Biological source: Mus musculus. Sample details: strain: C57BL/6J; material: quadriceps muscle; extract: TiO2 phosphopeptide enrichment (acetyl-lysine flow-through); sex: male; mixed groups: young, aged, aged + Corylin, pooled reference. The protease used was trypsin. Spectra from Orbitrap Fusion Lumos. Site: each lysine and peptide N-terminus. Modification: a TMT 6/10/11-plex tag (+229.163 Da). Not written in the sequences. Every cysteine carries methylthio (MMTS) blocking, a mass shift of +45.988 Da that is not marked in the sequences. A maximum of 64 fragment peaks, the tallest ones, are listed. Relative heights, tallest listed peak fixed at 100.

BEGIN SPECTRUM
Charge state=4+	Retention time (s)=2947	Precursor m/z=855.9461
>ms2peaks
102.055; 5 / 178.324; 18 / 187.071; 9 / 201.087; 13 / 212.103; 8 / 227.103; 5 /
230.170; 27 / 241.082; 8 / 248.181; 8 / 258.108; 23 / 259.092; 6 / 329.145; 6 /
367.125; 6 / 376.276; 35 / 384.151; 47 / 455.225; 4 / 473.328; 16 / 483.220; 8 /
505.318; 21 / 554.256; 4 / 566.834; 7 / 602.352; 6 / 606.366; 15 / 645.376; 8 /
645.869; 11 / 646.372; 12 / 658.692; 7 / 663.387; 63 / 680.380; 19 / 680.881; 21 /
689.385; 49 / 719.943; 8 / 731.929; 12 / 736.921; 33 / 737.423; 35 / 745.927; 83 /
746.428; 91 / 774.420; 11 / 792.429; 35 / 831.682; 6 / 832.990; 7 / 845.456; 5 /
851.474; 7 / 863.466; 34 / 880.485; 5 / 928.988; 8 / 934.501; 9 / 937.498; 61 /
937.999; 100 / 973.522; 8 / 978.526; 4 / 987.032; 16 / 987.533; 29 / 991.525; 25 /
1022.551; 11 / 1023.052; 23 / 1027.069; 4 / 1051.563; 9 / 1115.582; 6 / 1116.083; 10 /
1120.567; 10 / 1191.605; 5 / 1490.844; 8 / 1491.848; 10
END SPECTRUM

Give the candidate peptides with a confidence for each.
1) VTKSEEASSLPNGDVAGEAEGAAEGTEK [0.99]

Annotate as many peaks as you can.
y1 (376.276) | y2 (505.318) | y3 (606.366) | y4 (663.387) | y5 (792.429) | y6 (863.466) | y7 (934.501) | y8 (991.525) | y9 (1120.567) | y10 (1191.605) | b6++ (566.834) | b7++ (602.352) | b8++ (645.869) | b9++ (689.385) | b10 (1490.844) | b10++ (745.927) | b12++ (851.474) | b14++ (937.498) | b15++ (987.032) | b16++ (1022.551) | b18++ (1115.582) | y4-H2O (645.376) | y5-H2O (774.420) | y6-H2O (845.456) | y8-H2O (973.522) | b9-H2O++ (680.380) | b10-H2O++ (736.921) | b14-NH3++ (928.988) | b15-NH3++ (978.526) | int. GE (187.071) | int. EA (201.087) | int. PN (212.103) | int. EE-H2O (241.082) | int. AGE (258.108) | int. EE (259.092) | int. AGEA (329.145) | int. PNGD (384.151) | int. PNGDV (483.220) | int. PNGDVA (554.256) | E immonium (102.055) | cleaved tag (230.170) | b8++ isotope (646.372) | b9-H2O++ isotope (680.881) | b10-H2O++ isotope (737.423) | b10++ isotope (746.428) | b14++ isotope (937.999) | b15++ isotope (987.533) | b16++ isotope (1023.052) | b18++ isotope (1116.083) | b10 isotope (1491.848)

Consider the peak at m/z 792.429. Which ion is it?
The peak at m/z 792.429 comes from y5, that is, the last 5 residues (EGTEK), charge 1+.

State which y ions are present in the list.
y1, y2, y3, y4, y5, y6, y7, y8, y9 and y10.

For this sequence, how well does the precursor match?
The expected m/z is 855.9451, making the error +1.2 ppm.

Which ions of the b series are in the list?
b6, b7, b8, b9, b10, b12, b14, b15, b16 and b18.